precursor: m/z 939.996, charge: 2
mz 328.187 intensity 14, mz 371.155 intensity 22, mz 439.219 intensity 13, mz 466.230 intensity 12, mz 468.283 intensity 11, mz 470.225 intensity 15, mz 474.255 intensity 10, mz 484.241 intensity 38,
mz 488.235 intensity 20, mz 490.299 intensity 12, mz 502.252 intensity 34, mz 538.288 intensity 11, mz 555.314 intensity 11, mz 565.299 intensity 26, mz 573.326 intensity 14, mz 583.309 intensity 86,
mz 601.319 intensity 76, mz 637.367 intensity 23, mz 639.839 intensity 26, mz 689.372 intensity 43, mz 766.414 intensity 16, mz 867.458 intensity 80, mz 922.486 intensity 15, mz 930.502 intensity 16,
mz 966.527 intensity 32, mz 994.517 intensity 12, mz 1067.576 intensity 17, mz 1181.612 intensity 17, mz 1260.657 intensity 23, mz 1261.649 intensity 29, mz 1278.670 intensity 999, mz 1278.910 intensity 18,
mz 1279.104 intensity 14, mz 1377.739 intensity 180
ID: LDSSVVPNTVTEFTITR [0.99]
Chemical formula: C82H135N21O29
Calculated mass: 1877.9735 Da
Share of listed intensity explained: 89%
Backbone bonds with an ion: 9 of 16
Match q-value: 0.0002
Species: Homo sapiens
Neutral mass: 1877.977 Da
Peak assignments: 1278.67 [y11], 1377.74 [y12], 583.31 [b6-H2O], 867.46 [y7], 601.32 [b6], 689.37 [y12²⁺], 484.24 [b5-H2O], 502.25 [b5], 966.53 [y8], 1261.65 [y11-NH3], 639.84 [y11²⁺], 1260.66 [y11-H2O], 637.37 [y5], 1181.61 [y10], 1067.58 [y9], 766.41 [y6], 573.33 [a6], 490.30 [y4], 994.52 [b10-H2O], 474.26 [a5]

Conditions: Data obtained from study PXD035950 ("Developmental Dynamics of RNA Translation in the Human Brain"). The sample was sourced from Homo sapiens. Experimental condition: material: cerebral cortex; time: adult. Cleaved with trypsin. Run on LTQ Orbitrap Velos, fragmented with CID.